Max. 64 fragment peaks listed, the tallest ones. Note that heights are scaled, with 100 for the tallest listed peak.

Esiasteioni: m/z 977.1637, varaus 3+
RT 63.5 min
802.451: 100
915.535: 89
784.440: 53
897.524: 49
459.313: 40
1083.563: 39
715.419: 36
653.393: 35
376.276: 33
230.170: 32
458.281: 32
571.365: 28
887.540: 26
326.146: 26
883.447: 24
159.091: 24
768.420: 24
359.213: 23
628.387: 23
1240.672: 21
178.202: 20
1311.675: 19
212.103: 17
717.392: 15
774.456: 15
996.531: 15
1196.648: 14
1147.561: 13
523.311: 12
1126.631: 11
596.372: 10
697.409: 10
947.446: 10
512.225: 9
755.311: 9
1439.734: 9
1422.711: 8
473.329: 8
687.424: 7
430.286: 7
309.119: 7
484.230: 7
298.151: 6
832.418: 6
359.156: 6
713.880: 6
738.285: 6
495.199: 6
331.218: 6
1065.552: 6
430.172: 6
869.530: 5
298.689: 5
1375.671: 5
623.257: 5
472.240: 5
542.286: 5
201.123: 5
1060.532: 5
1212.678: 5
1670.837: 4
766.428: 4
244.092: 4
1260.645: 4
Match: [TMT6plex]-EVLGSSLPNNWQDISLDDGHM[Oxidation]K[TMT6plex] 0.99
Mods: a TMT 6/10/11-plex tag on the N-terminus, oxidation on M21 and a TMT 6/10/11-plex tag on K22; Mass error: -0.0 ppm; Explained intensity: 89%; From protein: Large ribosomal subunit protein mL50 (Mrpl50, Q8VDT9); Location: 77-98; Organism: Mus musculus; Observed mass: 2928.469 Da; Order not fixed by the main ion series: P8-N9, W11-Q12, G19-H20
What each peak is: 159.091 = imm W, 201.123 = internal SL, 212.103 = internal PN, 230.170 = whole tag, 244.092 = internal QD, 326.146 = internal PNN, 331.218 = a1, 359.213 = b1, 376.276 = y1, 430.172 = internal WQD, 430.286 = a2, 458.281 = b2, 459.313 = y2-64, 512.225 = internal PNNW, 523.311 = y2, 571.365 = b3, 596.372 = y3-64, 628.387 = b4, 653.393 = y4-64, 687.424 = a5, 697.409 = b5-18, 715.419 = b5, 717.392 = y4, 755.311 = internal PNNWQD, 768.420 = y5-64, 774.456 = a6, 784.440 = b6-18, 802.451 = b6, 832.418 = y5, 883.447 = y6-64, 887.540 = a7, 897.524 = b7-18, 915.535 = b7, 947.446 = y6, 996.531 = y7-64, 1060.532 = y7, 1083.563 = y8-64, 1126.631 = b9, 1147.561 = y8, 1196.648 = y9-64, 1212.678 = a10, 1240.672 = b10, 1260.645 = y9, 1311.675 = y10-64, 1375.671 = y10, 1439.734 = y11-64

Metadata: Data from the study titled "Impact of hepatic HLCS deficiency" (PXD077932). This sample is of Mus musculus origin. Sample conditions: run type: fraction series; material: liver; genotype: Hlcs floxed; time: 24 h fasted; tmt mix: eGFP-injected control and iCre-injected Hlcs liver knockout; fraction: 3. Proteins were proteolysed with trypsin. Instrument: Orbitrap Fusion Lumos, HCD.